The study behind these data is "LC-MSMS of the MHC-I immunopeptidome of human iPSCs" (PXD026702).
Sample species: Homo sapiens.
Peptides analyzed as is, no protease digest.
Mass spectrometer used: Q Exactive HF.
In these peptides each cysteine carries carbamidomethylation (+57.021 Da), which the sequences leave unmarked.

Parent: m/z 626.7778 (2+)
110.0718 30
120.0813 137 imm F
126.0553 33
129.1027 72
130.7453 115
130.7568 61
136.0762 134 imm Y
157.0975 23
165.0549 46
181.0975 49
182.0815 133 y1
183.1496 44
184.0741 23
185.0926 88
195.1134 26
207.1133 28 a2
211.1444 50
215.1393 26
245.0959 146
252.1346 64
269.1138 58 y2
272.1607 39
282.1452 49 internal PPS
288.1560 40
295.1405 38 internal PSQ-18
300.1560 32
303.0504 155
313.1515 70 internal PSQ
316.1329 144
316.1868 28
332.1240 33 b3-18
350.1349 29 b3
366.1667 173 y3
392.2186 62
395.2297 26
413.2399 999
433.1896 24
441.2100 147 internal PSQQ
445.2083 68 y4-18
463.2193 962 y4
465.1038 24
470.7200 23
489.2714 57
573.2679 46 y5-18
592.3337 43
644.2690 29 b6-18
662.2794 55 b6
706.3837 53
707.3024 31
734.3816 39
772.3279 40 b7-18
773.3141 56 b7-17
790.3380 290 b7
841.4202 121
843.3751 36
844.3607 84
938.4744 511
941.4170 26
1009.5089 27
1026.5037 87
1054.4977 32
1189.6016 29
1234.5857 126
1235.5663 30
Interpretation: FSDPSQQPPSY - almost certain
Monoisotopic mass: 1251.5408 Da
Precursor error: +0.2 ppm
Bond coverage: 6 of 10
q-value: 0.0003
Protein: DAZ-associated protein 1 (DAZAP1, Q96EP5)
Protein's organism: Homo sapiens
Neutral mass: 1251.541 Da